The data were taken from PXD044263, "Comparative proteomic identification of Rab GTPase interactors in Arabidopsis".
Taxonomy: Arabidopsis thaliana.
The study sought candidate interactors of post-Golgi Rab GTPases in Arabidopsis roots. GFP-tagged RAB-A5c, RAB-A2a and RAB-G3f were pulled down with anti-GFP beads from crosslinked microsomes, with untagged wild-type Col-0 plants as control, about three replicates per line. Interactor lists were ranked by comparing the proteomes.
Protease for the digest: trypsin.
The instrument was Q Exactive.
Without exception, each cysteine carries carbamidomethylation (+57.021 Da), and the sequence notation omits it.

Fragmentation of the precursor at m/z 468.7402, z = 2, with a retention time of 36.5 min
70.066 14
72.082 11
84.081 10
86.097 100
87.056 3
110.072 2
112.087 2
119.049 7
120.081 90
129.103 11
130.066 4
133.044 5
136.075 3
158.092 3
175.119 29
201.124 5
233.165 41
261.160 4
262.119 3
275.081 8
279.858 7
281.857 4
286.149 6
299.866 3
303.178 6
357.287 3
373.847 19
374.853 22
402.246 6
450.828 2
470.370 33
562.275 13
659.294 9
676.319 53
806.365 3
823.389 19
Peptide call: LFNCVQR (confidence 99%)
Formula: C40H65N13O11S
Calculated mass: 935.4647 Da
Precursor error: +1.2 ppm
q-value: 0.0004
Residues the ladder does not order: none
Ion assignments: imm L/I = 86.097; imm F = 120.081; y5 = 676.319; a2 = 233.165; y1 = 175.119; y6 = 823.389; y4 = 562.275; imm V = 72.082; y5-NH3 = 659.294; int(NC) = 275.081; y2-NH3 = 286.149; y3 = 402.246; y2 = 303.178; imm C(cam) = 133.044; b2 = 261.160; imm N = 87.056; y6-NH3 = 806.365; int(FN) = 262.119; y1-NH3 = 158.092; imm R-NH3 = 112.087